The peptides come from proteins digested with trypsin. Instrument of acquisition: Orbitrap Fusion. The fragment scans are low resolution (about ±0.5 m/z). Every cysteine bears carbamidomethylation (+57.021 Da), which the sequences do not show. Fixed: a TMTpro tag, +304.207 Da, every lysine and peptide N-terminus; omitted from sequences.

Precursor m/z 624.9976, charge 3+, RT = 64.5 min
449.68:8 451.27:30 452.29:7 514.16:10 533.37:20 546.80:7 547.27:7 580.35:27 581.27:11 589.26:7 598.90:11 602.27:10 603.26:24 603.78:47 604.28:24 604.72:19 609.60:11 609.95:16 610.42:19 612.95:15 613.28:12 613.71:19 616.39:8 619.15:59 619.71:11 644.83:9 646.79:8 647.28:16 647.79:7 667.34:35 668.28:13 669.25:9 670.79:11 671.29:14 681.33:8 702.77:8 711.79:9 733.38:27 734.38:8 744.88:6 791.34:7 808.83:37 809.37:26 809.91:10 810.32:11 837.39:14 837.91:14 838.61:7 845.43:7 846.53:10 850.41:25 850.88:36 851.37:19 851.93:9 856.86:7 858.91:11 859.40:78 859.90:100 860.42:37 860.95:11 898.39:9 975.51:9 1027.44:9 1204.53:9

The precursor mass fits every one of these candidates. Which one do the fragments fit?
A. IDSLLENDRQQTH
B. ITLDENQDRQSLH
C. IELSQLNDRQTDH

Best fit: A

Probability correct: 0.99
Interpreted peaks: 449.68 = y7^2, 514.16 = y8^2, 533.37 = b2, 602.27 = b3-18, 619.15 = parent-18^3, 671.29 = y11^2, 681.33 = b9^2, 733.38 = b4, 734.38 = b4+i, 744.88 = b10^2, 808.83 = b11^2, 846.53 = b5, 859.90 = b12^2, 898.39 = y7, 975.51 = b6, 1027.44 = y8, 1204.53 = b8